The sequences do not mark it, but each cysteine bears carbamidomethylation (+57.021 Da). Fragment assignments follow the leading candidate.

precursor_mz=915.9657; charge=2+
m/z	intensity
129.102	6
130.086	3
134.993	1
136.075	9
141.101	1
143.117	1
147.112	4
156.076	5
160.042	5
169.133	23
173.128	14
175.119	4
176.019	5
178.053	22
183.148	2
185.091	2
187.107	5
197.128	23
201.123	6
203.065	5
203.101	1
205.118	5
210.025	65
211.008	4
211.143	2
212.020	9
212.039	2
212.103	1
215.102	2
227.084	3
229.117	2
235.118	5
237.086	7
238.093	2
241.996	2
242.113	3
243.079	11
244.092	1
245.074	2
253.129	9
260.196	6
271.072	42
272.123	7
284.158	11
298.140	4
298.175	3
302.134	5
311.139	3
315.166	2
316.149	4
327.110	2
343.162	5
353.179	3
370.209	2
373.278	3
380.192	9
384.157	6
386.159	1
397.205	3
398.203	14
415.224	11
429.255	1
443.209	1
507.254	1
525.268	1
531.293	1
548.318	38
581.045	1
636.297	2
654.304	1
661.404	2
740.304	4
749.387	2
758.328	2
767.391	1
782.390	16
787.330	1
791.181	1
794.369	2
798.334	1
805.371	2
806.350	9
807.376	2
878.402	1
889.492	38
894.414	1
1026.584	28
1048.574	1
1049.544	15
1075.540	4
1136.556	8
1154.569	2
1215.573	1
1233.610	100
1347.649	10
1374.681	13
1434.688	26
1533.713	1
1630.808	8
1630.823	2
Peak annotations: 136.075 (immonium Y) | 173.128 (a2) | 175.119 (y1) | 201.123 (b2) | 284.158 (int. PVS) | 298.175 (b3) | 398.203 (int. PVSN) | 525.268 (y8++) | 531.293 (y4-NH3) | 548.318 (y4) | 661.404 (y5) | 767.391 (y13++) | 889.492 (y7) | 1136.556 (y9) | 1233.610 (y10) | 1347.649 (y11) | 1434.688 (y12) | 1630.808 (y14)
Rank 1: SIPVSNPSCPMIPLYR
Chance of being right: 99%
Formula: C81H131N21O23S2; Mass error: +0.0 ppm; Intensity explained: 38%; Bond coverage: 11 of 15; Species: Homo sapiens; Cleavage: one end was not made by the enzyme

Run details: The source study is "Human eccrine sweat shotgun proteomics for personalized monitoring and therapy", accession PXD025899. The sample was sourced from Homo sapiens. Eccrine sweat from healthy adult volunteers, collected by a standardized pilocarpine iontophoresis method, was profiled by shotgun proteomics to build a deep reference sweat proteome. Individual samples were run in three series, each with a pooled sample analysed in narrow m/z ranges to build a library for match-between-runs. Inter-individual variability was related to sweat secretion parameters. The sample: material: eccrine sweat; clinical group: healthy. Peptides were generated by digestion with trypsin. Data acquired on Q Exactive Plus. Note that fragments of known charge are reported as if singly charged.